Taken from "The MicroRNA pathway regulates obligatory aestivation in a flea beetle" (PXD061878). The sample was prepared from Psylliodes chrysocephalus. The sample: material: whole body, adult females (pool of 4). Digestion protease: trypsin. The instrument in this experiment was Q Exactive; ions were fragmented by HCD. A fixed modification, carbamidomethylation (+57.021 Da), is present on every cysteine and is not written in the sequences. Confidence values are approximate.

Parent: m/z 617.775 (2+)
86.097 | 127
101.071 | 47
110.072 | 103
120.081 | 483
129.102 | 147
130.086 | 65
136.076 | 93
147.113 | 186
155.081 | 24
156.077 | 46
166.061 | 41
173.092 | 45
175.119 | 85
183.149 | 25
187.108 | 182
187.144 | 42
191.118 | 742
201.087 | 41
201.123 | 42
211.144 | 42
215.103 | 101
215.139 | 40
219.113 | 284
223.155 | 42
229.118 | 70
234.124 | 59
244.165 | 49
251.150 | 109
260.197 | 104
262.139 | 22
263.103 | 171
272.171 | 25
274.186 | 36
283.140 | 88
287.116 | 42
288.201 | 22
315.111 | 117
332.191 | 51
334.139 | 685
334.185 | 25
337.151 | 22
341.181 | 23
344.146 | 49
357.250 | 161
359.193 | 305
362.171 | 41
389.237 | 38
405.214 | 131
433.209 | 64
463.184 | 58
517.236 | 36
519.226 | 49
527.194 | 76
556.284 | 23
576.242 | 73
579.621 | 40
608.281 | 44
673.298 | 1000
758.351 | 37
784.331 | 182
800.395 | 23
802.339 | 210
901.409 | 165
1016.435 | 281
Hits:
1. AFDVEPGCPDK (confidence 0.99)
Chemical formula: C53H79N13O19S; Backbone bonds with an ion: 9 of 10; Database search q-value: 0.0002
Peaks accounted for:
86.097 | 127 "?"
101.071 | 47 "?"
110.072 | 103 "?"
120.081 | 483 "immonium F"
129.102 | 147 "y1-H2O"
130.086 | 65 "y1-NH3"
136.076 | 93 "?"
147.113 | 186 "y1"
155.081 | 24 "internal-PG"
156.077 | 46 "?"
166.061 | 41 "?"
173.092 | 45 "?"
175.119 | 85 "?"
183.149 | 25 "?"
187.108 | 182 "internal-DV-CO"
187.144 | 42 "?"
191.118 | 742 "a2"
201.087 | 41 "?"
201.123 | 42 "internal-VE-CO"
211.144 | 42 "?"
215.103 | 101 "internal-DV"
215.139 | 40 "?"
219.113 | 284 "b2"
223.155 | 42 "?"
229.118 | 70 "internal-VE"
234.124 | 59 "?"
244.165 | 49 "?"
251.150 | 109 "?"
260.197 | 104 "?"
262.139 | 22 "y2"
263.103 | 171 "internal-FD"
272.171 | 25 "?"
274.186 | 36 "?"
283.140 | 88 "?"
287.116 | 42 "?"
288.201 | 22 "?"
315.111 | 117 "internal-PGC"
332.191 | 51 "?"
334.139 | 685 "b3"
334.185 | 25 "?"
337.151 | 22 "y6(2+)"
341.181 | 23 "y3-H2O"
344.146 | 49 "internal-DVE"
357.250 | 161 "?"
359.193 | 305 "y3"
362.171 | 41 "internal-FDV"
389.237 | 38 "?"
405.214 | 131 "a4"
433.209 | 64 "b4"
463.184 | 58 "?"
517.236 | 36 "?"
519.226 | 49 "y4"
527.194 | 76 "internal-PGCPD"
556.284 | 23 "?"
576.242 | 73 "y5"
579.621 | 40 "?"
608.281 | 44 "?"
673.298 | 1000 "y6"
758.351 | 37 "?"
784.331 | 182 "y7-H2O"
800.395 | 23 "?"
802.339 | 210 "y7"
901.409 | 165 "y8"
1016.435 | 281 "y9"